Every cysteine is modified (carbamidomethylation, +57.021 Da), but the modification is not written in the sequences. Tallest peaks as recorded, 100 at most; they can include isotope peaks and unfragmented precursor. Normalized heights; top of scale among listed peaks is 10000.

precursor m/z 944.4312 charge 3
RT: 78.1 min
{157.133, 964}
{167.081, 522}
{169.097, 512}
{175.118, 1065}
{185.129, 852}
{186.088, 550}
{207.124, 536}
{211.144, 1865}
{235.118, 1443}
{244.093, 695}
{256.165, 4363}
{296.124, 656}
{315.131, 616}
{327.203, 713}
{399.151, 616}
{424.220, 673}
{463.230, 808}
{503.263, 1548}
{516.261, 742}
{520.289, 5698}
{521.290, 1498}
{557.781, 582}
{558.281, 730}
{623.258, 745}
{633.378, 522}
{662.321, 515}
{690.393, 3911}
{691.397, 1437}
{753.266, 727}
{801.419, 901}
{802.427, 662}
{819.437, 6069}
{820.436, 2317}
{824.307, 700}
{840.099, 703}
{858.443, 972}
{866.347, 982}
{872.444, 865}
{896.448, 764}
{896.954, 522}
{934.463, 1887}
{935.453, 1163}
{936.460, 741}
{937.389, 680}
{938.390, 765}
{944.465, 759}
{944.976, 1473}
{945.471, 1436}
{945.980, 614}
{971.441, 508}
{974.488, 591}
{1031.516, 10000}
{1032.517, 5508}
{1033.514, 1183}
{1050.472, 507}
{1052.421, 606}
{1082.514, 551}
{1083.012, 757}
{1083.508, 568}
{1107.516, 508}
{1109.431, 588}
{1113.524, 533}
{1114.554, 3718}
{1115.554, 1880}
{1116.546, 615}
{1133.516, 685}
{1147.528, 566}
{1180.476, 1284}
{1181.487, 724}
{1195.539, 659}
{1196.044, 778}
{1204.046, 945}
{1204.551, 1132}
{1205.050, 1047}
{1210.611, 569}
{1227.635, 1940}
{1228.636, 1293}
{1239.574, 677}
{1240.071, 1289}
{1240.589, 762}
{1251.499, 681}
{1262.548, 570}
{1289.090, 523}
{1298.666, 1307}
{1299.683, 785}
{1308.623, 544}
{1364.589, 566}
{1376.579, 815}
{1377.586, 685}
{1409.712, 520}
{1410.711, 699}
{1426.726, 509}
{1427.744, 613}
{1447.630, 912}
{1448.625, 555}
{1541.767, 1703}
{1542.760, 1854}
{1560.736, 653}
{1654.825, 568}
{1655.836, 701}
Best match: AALANEDCPHIDQALT(ph)PDEGLPFTR
How sure: firm
Mods: phosphorylation on T16; Monoisotopic mass: 2830.2633 Da; Matched intensity: 70%; Backbone bonds with an ion: 9 of 24; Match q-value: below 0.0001; Species: Mus musculus; Precursor neutral mass: 2830.272 Da; Residues whose order the peaks leave open: A1-L3, N5-T16, P22-T24
Matched peaks:
internal AL-CO: 157.133
y1: 175.118
internal AL: 185.129
internal AN: 186.088
internal PH-CO: 207.124
internal LP: 211.144
internal PH: 235.118
internal NE: 244.093
b3: 256.165
internal ANE: 315.131
b4: 327.203
internal PDEG: 399.151
b5-NH3: 424.220
internal PHID: 463.230
y4-NH3: 503.263
y9²⁺: 516.261
y4: 520.289
y4 isotope: 521.290
y10-H3PO4²⁺: 557.781
y10-H3PO4²⁺ isotope: 558.281
y5: 633.378
internal PHIDQA: 662.321
y6: 690.393
y6 isotope: 691.397
y7-H2O: 801.419
y7-H2O isotope: 802.427
y7: 819.437
y7 isotope: 820.436
y16-H3PO4²⁺: 896.448
y16-H3PO4²⁺ isotope: 896.954
y8: 934.463
y9: 1031.516
y9 isotope: 1032.517
y9 2nd isotope: 1033.514
y19-H3PO4²⁺: 1082.514
y19-H3PO4²⁺ isotope: 1083.012
y19-H3PO4²⁺ 2nd isotope: 1083.508
b21-H3PO4²⁺: 1107.516
y10-H3PO4: 1114.554
y10-H3PO4 isotope: 1115.554
y21-H3PO4²⁺: 1204.046
y21-H3PO4²⁺ isotope: 1204.551
y21-H3PO4²⁺ 2nd isotope: 1205.050
y11-H3PO4: 1227.635
y11-H3PO4 isotope: 1228.636
y22-H3PO4²⁺: 1239.574
y22-H3PO4²⁺ isotope: 1240.071
y12-H3PO4: 1298.666
y13-H3PO4: 1426.726
y14-H3PO4: 1541.767
y14-H3PO4 isotope: 1542.760

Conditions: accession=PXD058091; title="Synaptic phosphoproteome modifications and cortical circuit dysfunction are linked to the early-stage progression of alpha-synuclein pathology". The sample derives from Mus musculus. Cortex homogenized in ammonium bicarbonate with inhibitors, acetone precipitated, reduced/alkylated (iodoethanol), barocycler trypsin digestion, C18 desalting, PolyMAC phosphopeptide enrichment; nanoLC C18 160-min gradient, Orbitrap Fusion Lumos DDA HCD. Conditions of this sample: strain: C57; material: sensorimotor cortex homogenate; treatment: alpha-synuclein preformed fibrils; time: 3 months post-injection; extract: phosphopeptide enrichment (PolyMAC). The proteins were cleaved with trypsin. Fragment spectra were generated by HCD and measured on Orbitrap Fusion Lumos.